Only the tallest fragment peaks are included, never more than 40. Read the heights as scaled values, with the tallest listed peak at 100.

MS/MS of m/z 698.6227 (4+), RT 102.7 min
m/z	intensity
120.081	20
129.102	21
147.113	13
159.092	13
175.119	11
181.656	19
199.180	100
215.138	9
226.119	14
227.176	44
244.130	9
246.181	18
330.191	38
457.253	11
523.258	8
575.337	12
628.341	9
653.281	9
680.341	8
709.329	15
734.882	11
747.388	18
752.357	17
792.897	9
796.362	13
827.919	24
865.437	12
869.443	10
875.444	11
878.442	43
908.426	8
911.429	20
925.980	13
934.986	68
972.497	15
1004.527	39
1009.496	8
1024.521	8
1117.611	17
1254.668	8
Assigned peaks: 159.09 -> immonium W | 175.12 -> y1 | 628.34 -> b6 | 875.44 -> y8 | 972.50 -> y9
Candidates, best first:
1. TRLDAALAKPAAQQPTWPADQALAMR: tentative

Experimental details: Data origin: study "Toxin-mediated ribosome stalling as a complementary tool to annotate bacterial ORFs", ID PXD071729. Organism of origin: Mycobacterium tuberculosis H37Rv. The digestion used trypsin. The peptides were measured on Orbitrap Eclipse.